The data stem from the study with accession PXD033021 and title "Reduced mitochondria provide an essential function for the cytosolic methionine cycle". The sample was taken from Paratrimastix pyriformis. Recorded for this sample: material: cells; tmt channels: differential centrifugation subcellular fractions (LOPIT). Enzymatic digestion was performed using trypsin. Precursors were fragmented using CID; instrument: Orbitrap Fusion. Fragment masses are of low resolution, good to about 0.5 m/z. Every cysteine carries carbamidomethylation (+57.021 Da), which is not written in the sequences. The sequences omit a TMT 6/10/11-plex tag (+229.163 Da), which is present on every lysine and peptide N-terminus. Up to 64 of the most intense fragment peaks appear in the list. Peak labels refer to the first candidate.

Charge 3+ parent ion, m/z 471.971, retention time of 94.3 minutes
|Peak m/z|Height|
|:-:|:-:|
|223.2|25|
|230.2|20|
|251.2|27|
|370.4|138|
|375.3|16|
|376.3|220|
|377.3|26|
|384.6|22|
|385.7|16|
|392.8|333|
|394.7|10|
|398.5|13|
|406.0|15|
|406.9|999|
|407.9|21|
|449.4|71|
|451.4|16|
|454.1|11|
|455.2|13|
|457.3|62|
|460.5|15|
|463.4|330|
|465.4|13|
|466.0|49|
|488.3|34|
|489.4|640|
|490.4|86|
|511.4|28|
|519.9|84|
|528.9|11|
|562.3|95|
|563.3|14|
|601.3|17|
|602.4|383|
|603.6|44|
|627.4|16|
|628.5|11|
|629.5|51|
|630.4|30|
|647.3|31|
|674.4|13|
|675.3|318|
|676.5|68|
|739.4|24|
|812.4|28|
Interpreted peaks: y1 +K (376.3) | y2 +L (489.4) | y3 +I (602.4) | y4 +H (739.4) | y4^2 (370.4) | b3 +FGQ (562.3) | b4 +I (675.3) | b5 +H (812.4) | b5^2 (406.9) | b6^2 +I (463.4) | precursor-H2O^3 (466.0) | y2 13C (490.4) | b3 13C (563.3) | y3 13C (603.6) | b4 13C (676.5)
Best hit: FGQIHILK, high, 99%
PTMs: only the fixed ones
Intensity explained: 76%
Cleavages seen: 5 of 7
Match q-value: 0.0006
Source protein: Uncharacterized protein (PAPYR_690, A0ABQ8UW39)
Position in protein: 75-82
Precursor neutral mass: 1412.891 Da
Stretches of unproven order: F1-Q3